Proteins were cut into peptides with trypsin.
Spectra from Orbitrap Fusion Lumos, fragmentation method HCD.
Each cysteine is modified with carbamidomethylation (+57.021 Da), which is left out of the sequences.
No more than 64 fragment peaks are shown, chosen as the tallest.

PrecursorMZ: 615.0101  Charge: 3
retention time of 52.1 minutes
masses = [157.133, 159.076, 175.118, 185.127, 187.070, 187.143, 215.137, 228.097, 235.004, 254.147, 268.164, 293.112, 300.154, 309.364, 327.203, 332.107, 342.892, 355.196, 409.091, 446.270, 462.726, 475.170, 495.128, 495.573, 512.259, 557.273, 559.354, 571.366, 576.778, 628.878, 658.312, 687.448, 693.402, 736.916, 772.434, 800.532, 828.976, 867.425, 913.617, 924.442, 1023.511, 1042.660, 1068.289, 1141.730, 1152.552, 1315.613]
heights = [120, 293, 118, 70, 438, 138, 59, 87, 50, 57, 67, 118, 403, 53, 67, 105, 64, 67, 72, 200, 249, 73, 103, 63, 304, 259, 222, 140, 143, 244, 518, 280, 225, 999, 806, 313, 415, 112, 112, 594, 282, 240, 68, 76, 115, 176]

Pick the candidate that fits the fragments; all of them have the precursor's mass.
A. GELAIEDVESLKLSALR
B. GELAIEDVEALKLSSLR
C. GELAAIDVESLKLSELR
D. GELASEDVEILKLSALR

D, GELASEDVEILKLSALR. The b and y ion matches total 10 for A, 6 for B, 6 for C and 16 for D.

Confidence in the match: very strong
Assigned peaks:
mz,ion
157.133,LA-CO internal
159.076,a2
175.118,y1
185.127,LA internal
187.070,b2
300.154,b3
332.107,SED internal
446.270,y4
559.354,y5
571.366,y10++
628.878,y11++
687.448,y6
693.402,y12++
736.916,y13++
772.434,y14++
800.532,y7
828.976,y15++
913.617,y8
1042.660,y9
1141.730,y10